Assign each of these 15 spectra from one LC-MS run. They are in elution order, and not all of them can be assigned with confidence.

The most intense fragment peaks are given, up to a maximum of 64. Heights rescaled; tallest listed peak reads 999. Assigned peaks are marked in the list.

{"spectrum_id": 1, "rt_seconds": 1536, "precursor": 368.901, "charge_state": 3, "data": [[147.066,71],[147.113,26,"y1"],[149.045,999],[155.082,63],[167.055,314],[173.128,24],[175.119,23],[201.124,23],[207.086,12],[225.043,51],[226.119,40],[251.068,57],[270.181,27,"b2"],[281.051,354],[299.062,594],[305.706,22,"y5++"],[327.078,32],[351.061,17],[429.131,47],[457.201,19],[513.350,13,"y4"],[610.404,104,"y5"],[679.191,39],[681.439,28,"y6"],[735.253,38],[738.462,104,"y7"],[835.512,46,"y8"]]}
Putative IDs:
#1 LK(+27.99)PGAPLRPK, 30%
#2 (+27.99)-LKPGAPLRPK, 10%
Positional isomers that this scan does not fully resolve.

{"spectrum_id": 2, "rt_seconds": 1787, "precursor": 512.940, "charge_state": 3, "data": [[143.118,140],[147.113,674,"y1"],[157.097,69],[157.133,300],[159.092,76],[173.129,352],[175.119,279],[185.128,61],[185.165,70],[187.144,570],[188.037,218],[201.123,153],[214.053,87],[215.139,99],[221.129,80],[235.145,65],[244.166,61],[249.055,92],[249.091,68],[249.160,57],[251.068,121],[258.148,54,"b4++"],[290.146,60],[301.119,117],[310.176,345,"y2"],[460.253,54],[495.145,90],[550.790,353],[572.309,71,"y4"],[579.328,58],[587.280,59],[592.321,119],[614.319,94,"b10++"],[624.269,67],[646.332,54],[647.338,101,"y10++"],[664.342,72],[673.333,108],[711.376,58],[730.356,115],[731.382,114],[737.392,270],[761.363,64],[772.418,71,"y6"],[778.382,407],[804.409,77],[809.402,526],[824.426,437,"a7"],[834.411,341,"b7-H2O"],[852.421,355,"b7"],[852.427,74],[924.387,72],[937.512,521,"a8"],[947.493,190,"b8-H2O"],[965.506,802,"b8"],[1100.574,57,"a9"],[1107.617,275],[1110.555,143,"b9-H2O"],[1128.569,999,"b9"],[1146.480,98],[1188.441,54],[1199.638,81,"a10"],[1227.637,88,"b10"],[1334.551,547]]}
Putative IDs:
#1 SRK(+14.02)ESYSIYVYK, 70%
#2 SRKE(+14.02)SYSIYVYK, 10%
#3 SR(+14.02)KESYSIYVYK, 5%
Positional isomers that this scan does not fully resolve.

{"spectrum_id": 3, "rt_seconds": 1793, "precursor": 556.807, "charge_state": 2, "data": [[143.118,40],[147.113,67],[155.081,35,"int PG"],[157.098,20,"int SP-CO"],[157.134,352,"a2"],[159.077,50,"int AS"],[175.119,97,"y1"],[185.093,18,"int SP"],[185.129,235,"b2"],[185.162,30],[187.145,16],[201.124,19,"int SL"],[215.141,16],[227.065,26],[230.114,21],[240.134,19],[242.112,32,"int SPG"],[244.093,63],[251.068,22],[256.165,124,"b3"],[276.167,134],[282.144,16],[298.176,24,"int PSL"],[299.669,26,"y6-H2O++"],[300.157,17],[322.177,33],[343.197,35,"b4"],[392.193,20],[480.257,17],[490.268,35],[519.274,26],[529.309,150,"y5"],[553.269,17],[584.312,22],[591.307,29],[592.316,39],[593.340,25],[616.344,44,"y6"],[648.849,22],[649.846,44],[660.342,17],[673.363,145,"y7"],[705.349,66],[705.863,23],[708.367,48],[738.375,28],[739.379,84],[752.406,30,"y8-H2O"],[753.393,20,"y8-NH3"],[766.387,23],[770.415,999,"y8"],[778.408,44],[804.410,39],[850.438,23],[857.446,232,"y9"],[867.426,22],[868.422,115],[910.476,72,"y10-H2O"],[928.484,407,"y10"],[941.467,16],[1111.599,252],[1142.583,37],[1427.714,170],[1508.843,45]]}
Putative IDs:
#1 AIASPGSPSLGR, 99%

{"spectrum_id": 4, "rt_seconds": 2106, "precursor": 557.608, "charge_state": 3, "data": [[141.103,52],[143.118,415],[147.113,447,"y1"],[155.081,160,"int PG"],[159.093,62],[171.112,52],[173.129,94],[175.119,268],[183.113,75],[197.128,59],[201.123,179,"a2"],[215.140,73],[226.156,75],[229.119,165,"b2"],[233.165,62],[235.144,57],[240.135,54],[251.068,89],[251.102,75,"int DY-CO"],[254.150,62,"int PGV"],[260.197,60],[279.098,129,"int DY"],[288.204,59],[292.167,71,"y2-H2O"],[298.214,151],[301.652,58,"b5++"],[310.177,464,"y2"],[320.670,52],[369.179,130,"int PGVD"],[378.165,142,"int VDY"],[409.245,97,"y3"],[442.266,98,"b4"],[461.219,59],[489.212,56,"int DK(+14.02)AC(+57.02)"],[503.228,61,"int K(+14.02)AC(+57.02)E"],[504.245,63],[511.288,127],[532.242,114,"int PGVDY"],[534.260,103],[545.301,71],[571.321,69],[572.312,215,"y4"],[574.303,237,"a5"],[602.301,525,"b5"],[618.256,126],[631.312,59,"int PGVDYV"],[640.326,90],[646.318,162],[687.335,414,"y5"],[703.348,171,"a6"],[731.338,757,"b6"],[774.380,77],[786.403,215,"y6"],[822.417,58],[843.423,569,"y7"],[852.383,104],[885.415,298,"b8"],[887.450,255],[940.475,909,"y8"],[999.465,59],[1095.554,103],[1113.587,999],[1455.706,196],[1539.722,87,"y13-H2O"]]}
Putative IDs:
#1 LDK(+14.02)AC(+57.02)EPGVDYVYK, 85%

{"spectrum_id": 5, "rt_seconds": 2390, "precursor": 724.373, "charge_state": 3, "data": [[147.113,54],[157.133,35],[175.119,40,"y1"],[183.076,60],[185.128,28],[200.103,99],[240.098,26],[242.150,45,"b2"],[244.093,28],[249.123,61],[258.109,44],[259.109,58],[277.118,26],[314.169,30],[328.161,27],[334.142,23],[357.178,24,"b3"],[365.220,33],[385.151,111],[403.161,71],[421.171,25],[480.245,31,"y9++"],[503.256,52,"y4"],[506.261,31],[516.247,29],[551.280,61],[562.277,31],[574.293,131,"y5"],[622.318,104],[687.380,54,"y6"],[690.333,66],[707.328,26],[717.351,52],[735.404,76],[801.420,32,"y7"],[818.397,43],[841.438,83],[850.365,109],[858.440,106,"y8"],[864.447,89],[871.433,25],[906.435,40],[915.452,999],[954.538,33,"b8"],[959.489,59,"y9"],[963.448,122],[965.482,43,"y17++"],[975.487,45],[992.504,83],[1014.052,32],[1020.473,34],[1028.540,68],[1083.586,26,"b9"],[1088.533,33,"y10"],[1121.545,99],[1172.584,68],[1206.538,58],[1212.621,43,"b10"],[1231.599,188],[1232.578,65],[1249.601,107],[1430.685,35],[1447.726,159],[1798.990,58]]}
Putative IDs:
#1 LQN(+0.98)IRNTIEETGNLAEQAR, 85%
#2 LQNIRN(+0.98)TIEETGNLAEQAR, 10%
Positional isomers that this scan does not fully resolve.

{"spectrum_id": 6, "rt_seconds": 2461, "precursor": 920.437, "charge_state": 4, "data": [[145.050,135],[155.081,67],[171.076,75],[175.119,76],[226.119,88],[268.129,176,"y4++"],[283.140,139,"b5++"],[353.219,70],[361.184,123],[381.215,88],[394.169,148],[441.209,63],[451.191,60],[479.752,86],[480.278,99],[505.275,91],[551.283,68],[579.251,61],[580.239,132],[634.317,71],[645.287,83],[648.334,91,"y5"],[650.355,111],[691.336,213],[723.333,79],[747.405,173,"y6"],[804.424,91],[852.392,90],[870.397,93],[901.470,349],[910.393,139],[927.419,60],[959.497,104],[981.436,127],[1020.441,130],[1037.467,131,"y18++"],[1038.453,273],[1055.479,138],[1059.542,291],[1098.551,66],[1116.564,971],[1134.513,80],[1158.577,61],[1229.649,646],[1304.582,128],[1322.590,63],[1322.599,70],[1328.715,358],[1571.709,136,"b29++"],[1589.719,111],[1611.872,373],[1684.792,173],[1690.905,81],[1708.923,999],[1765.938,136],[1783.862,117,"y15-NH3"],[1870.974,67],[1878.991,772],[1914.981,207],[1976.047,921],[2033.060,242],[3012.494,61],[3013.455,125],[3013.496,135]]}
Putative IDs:
#1 QGEHLSNSTSAFSTRSDASGTNDFREFVLEMQK via the M+2 peak, 55%

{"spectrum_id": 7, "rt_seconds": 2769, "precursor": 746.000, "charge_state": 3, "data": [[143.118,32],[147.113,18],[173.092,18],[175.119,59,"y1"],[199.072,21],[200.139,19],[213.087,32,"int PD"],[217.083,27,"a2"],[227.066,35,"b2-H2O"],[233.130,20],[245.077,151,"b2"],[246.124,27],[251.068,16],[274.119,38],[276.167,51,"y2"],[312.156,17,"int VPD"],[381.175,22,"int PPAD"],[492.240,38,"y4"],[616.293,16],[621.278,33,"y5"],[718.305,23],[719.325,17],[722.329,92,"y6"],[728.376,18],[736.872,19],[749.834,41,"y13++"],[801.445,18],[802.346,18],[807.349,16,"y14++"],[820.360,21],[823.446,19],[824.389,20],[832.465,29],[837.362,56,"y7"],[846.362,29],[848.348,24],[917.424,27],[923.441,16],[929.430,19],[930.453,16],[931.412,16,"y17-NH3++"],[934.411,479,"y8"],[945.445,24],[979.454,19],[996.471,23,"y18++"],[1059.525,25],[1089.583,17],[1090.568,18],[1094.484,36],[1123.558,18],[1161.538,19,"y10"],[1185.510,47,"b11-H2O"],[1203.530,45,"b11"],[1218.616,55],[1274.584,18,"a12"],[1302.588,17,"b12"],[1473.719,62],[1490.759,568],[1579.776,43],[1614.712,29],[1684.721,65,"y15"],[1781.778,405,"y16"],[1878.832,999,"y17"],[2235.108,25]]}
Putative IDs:
#1 EDIPPADLSDQVPDTESETR and a sodium ion in place of a proton (+21.982 Da), position not fixed by the fragments, 90%

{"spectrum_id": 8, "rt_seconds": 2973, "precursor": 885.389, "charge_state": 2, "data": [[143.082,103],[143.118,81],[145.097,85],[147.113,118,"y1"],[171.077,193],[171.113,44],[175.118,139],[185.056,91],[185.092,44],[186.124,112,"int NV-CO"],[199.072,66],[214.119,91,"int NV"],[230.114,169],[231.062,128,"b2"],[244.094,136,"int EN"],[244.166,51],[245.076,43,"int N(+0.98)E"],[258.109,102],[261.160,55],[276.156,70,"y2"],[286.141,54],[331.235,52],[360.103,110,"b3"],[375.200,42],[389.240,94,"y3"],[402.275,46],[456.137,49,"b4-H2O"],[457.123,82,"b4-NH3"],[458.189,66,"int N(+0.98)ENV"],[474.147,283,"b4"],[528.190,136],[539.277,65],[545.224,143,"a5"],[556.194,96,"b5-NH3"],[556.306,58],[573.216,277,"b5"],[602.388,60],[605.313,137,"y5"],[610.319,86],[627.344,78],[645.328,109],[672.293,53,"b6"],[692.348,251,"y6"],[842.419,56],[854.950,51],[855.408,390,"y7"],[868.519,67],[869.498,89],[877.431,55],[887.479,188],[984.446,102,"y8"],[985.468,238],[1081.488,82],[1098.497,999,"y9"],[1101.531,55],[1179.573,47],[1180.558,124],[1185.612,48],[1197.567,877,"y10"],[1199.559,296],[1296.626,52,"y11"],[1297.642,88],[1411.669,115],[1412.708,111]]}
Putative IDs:
#1 DN(+0.98)ENVVNEYSSELEK, 98%

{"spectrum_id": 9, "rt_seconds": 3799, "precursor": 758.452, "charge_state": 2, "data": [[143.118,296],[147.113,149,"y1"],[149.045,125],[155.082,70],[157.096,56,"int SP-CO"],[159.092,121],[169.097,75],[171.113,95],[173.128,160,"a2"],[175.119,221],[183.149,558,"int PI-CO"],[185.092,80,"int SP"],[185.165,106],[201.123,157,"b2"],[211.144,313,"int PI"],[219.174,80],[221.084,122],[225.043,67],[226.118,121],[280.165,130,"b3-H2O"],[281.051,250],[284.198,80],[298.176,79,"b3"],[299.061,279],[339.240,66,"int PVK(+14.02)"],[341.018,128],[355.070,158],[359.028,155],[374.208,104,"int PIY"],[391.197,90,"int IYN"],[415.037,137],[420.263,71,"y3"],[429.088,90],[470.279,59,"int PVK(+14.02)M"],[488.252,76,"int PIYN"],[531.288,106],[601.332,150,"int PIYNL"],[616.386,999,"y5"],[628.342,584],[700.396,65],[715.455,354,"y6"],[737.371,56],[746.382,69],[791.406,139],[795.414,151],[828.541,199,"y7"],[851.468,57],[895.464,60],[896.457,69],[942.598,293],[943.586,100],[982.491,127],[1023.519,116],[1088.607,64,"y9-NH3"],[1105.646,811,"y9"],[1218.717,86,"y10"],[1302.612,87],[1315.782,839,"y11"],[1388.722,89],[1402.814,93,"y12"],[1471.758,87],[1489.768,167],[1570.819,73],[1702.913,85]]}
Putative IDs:
#1 LSPIYNLVPVK(+14.02)MK, 80%
#2 LSPIYNLVPVKMK(+14.02), 5%
Positional isomers that this scan does not fully resolve.

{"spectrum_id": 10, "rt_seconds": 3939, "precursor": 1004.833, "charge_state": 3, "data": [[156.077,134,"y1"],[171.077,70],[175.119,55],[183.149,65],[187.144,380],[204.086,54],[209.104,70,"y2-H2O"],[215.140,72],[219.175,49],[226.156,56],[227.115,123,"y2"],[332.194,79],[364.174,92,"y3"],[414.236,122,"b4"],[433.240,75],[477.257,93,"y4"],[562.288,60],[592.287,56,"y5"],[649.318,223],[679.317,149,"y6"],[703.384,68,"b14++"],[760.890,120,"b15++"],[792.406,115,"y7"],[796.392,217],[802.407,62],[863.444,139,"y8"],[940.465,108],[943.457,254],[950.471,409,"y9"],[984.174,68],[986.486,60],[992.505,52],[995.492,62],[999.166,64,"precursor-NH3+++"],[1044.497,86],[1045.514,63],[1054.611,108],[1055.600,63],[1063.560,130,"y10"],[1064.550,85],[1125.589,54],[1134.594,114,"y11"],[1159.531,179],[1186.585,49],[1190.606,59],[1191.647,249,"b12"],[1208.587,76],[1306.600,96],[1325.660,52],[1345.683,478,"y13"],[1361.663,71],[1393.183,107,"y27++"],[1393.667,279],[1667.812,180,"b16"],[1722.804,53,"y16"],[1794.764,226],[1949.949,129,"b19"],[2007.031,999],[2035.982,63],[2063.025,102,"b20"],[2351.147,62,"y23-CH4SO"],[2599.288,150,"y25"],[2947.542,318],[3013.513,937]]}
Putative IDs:
#1 KVADALTNAVAHVDDM(+15.99)PNALSALSDLHAH, 99%

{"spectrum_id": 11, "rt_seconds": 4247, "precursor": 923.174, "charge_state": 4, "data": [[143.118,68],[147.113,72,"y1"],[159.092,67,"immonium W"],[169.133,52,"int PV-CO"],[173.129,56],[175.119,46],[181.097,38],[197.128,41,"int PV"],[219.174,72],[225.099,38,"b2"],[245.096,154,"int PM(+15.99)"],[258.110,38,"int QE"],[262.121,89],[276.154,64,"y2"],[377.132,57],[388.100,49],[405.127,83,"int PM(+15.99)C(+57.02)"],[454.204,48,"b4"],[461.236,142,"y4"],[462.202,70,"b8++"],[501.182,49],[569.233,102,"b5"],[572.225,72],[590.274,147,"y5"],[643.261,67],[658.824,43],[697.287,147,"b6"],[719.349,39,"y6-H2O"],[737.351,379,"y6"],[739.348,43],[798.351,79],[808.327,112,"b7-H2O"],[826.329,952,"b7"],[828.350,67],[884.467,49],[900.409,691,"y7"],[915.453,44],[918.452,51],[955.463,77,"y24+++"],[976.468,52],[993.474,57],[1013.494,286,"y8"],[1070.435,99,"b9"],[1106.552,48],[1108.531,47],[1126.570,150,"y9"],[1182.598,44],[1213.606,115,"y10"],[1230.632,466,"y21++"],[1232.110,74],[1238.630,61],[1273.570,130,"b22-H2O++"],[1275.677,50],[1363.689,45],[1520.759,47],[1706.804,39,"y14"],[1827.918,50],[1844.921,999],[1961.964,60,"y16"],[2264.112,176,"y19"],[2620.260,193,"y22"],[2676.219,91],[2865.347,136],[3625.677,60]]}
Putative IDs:
#1 HSQTDQEPM(+15.99)C(+57.02)PVGMNK(+14.02)LWSGYSLLYFEGQEK, 70%
#2 HSQTDQEP(+15.99)MC(+57.02)PVGMNK(+14.02)LWSGYSLLYFEGQEK, 10%
Positional isomers that this scan does not fully resolve.

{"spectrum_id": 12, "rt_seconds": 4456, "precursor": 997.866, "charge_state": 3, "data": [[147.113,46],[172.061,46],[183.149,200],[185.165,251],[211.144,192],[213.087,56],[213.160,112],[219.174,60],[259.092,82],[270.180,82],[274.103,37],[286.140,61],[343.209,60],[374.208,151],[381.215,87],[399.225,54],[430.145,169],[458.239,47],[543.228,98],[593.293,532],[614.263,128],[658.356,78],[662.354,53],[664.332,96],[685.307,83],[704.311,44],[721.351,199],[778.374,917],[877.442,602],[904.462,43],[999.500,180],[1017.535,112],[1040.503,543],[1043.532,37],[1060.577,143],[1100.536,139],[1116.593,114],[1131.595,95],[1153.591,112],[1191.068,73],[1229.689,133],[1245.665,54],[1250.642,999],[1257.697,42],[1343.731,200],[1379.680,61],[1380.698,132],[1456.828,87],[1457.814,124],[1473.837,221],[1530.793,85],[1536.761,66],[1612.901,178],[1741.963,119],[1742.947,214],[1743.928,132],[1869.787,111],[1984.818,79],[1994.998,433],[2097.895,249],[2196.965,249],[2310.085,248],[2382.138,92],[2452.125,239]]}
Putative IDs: none found

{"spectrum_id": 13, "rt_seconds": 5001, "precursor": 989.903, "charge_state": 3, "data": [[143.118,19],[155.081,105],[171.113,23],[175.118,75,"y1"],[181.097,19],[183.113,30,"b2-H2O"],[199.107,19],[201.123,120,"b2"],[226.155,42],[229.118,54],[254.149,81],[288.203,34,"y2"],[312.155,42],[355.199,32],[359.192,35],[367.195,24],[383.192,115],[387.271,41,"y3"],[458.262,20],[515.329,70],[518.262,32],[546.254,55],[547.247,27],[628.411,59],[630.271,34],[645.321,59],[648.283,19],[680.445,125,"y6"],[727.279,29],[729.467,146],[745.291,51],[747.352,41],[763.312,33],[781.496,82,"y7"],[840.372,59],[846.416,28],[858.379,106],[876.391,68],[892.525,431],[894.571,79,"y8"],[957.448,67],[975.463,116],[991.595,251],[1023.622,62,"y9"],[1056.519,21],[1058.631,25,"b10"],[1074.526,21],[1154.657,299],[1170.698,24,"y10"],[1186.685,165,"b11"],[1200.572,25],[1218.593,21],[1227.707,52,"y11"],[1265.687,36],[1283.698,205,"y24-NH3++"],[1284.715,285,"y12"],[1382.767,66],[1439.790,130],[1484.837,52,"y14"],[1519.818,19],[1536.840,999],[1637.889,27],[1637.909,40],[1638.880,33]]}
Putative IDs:
#1 VTLATLK(+14.02)MSVQPTVSLGGFEITPPVVLR, 75%

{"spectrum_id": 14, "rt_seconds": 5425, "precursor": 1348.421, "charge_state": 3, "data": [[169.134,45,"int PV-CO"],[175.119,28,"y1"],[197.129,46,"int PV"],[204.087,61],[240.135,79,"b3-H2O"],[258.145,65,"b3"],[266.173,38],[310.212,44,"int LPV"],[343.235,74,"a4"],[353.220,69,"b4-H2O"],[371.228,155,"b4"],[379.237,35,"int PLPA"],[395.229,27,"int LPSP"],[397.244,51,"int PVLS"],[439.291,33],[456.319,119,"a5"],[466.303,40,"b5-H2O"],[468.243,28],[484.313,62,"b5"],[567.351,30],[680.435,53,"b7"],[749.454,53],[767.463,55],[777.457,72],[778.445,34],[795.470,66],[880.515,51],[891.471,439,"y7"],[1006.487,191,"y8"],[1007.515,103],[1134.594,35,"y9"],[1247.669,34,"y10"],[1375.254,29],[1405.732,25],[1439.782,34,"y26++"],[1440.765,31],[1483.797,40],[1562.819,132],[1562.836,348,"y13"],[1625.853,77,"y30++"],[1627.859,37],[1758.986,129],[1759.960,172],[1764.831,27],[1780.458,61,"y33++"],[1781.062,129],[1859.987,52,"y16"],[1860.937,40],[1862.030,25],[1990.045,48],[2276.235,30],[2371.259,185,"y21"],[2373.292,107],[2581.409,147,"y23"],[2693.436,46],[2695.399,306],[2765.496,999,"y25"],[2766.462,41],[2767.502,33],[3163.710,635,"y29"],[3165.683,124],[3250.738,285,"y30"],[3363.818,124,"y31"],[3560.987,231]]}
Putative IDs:
#1 LGSLLPVLSPTSLPSPLPATLETPVPAFLKN(+0.98)QEFLQAR, 80%

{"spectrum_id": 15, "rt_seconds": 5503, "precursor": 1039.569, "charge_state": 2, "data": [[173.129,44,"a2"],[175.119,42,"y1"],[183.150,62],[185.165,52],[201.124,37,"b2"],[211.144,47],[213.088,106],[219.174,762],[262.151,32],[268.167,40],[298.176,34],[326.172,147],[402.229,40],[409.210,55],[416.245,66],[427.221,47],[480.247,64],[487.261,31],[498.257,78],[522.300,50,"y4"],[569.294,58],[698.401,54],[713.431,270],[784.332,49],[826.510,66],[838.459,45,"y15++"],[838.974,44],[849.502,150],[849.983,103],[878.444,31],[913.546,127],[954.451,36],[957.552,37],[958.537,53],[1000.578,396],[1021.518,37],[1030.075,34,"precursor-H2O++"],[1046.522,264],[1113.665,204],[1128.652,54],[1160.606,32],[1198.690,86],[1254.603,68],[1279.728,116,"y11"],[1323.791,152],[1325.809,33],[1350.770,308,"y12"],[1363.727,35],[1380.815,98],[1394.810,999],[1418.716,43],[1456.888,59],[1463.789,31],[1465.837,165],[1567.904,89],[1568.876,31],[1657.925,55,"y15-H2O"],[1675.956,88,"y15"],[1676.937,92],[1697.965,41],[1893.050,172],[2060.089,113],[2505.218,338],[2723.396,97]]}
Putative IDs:
#1 SLSNPDIASETLTLLSFLR via the M+1 peak, 45%

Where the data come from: The sample was taken from Homo sapiens. FFPE kidney sections; glomeruli laser-microdissected, heat-extracted in Tris/zwittergent, reduced (TCEP), alkylated, trypsin/LysC digested; nanoLC C18 80-min gradient, DDA on Orbitrap Exploris 480 or Q Exactive HF. The sample: material: laser-microdissected glomeruli (FFPE kidney biopsy); clinical group: C3 glomerulonephritis. Protease for the digest: trypsin.